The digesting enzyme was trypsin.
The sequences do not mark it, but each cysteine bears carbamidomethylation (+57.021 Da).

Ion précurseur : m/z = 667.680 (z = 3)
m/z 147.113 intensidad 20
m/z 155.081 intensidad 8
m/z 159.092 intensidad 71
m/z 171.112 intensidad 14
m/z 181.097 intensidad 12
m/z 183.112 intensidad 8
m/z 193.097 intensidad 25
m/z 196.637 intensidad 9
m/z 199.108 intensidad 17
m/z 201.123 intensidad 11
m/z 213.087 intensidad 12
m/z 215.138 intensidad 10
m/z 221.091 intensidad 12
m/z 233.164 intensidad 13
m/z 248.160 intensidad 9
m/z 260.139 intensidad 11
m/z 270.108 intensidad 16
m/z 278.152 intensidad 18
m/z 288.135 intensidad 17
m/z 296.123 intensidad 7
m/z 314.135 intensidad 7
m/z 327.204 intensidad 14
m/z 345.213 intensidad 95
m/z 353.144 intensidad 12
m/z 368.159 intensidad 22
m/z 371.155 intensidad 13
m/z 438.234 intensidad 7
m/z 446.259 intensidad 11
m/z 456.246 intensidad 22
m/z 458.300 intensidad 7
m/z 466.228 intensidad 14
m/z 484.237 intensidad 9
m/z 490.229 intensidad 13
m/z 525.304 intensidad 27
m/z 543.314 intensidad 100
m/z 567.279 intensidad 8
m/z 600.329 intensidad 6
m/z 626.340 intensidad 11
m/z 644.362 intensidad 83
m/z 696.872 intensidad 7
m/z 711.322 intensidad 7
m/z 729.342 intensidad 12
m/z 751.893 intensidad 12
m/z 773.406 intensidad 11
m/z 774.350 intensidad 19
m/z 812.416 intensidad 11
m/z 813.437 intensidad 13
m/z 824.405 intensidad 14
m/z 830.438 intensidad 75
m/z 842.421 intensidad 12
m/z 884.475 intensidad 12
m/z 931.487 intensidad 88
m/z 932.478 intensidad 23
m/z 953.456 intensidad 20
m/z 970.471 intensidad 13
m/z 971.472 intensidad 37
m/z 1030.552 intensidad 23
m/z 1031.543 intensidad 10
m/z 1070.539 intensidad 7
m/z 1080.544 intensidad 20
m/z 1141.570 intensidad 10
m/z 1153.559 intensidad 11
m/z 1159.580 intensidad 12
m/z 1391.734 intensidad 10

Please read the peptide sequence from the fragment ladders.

Precursor m/z 667.680 at 3+ works out to 2000.018 Da neutral mass.

The y series is read from the C-terminus and starts from water plus a proton (19.018):
y1 147.113: +128.095 = K
y2 248.160: +101.047 = T
y3 345.213: +97.053 = P
y4 446.259: +101.046 = T
y5 543.314: +97.055 = P
y6 644.362: +101.048 = T
y7 830.438: +186.076 = W
y8 931.487: +101.049 = T
y9 1030.552: +99.065 = V
From the last y ion to the whole peptide (MH+): 970.47 = a gap, left open

b ladder, starting at 1.007 for a proton, read from the N-terminus:
b2 155.081: +154.074 = a gap that may be G + P (this step gives no order)
b3 270.108: +115.027 = D
b4 371.155: +101.047 = T
b5 484.237: +113.082 = L/I
b? 729.342: +245.105 = a gap, left open
b? 842.421: +113.079 = L/I
b? 971.472: +129.051 = E
b? 1070.539: +99.067 = V

So far the sequence reads [154.074]DTL[245.105]LEVTWTPTPTK, with masses in place of the unread parts. Leu and Ile weigh the same, so both are written L.

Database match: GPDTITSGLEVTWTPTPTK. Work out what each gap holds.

154.074: GP, 154.074 by calculation
245.105: TSG, 245.101 by calculation
Calculated mass 2000.010 Da; observed 2000.018 Da.

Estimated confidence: high, 99%
Peaks accounted for: {"y1+": 147.113, "b2+": 155.081, "Imm-W": 159.092, "GL internal": 171.112, "TP-H2O internal": 181.097, "VT-H2O internal": 183.112, "TP internal": 199.108, "VT internal": 201.123, "PD internal": 213.087, "TI internal": 215.138, "y2+": 248.160, "TW-CO internal": 260.139, "b3+": 270.108, "TW internal": 288.135, "PDT-H2O internal": 296.123, "PDT internal": 314.135, "y3-H2O+": 327.204, "y3+": 345.213, "b4-H2O+": 353.144, "b4+": 371.155, "y4+": 446.259, "a5+": 456.246, "b5-H2O+": 466.228, "b5+": 484.237, "y5-H2O+": 525.304, "y5+": 543.314, "b6-H2O+": 567.279, "y6+": 644.362, "b8-H2O+": 711.322, "b8+": 729.342, "b9-H2O+": 824.405, "y7+": 830.438, "b9+": 842.421, "y8+": 931.487, "b10-H2O+": 953.456, "b10+": 971.472, "y9+": 1030.552, "b11+": 1070.539, "b12-H2O+": 1153.559}